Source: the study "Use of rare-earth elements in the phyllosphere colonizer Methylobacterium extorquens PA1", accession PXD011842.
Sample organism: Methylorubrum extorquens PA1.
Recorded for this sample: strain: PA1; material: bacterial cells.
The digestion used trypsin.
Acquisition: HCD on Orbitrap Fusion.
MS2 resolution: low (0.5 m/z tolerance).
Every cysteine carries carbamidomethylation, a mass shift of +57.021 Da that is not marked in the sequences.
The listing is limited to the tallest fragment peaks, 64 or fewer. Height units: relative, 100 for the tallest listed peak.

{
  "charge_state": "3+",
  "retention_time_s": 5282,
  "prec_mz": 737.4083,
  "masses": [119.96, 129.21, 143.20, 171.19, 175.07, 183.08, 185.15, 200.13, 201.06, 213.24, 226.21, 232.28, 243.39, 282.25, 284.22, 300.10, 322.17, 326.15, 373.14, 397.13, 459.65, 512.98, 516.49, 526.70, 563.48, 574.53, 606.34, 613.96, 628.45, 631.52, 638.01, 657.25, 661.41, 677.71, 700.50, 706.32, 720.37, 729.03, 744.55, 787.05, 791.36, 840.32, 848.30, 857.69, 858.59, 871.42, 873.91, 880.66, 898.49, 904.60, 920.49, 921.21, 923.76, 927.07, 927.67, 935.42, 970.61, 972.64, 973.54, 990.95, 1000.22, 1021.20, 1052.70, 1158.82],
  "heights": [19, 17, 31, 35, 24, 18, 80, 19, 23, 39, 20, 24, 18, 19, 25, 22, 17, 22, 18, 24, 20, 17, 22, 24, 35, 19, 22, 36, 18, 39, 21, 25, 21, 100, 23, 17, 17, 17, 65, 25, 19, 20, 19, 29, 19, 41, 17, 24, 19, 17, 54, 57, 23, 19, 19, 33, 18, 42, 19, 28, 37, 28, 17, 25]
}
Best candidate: LVEKEKPEVWDILDEVIR (prob. 0.99)
Molecular formula: C101H164N24O31
Calculated mass: 2209.1994 Da
Precursor mass error: +1.6 ppm
Backbone bonds with an ion: 10 of 17
Species: Methylorubrum extorquens
Fragment annotation: y1 = 175.07, y4 = 516.49, y5 = 631.52, y6 = 744.55, y7 = 857.69, y8 = 972.64, y9 = 1158.82, y14^2 = 871.42, y15^2 = 935.42, b2 = 213.24, b9 = 1052.70, b11^2 = 677.71, b14^2 = 848.30, a2 = 185.15, y7 M+1 = 858.59, y8 M+1 = 973.54